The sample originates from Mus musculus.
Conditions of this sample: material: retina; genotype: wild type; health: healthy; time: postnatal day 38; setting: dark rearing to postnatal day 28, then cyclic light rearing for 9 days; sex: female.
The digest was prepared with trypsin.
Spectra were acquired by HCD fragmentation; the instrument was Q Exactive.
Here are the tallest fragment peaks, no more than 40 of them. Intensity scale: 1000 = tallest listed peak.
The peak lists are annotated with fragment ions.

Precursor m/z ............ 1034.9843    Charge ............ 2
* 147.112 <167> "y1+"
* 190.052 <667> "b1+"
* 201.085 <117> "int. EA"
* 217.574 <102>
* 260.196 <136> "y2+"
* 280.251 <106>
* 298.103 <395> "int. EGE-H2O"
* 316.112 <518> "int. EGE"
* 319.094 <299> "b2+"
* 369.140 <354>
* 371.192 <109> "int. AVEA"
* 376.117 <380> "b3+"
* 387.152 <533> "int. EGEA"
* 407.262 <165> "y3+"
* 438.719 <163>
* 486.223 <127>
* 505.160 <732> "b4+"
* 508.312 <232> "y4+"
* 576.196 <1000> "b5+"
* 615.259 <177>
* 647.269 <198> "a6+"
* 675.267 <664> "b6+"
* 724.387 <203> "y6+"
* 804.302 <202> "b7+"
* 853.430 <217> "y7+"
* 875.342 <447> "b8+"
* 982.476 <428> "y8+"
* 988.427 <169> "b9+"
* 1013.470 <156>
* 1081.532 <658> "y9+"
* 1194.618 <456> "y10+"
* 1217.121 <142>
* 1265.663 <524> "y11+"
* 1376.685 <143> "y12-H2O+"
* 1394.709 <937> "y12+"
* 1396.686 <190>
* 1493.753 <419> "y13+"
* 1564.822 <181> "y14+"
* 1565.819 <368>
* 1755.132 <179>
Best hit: (ac)-M(ox)EGEAVEAIVEESETFIK (high, 99%)
Modifications: acetylation on the N-terminus and oxidation on M1
Chemical formula: C89H141N19O35S
Calculated monoisotopic mass: 2067.9558 Da
Matched intensity: 85%
Cleavages seen: 16 of 17
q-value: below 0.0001
Measured neutral mass: 2067.954 Da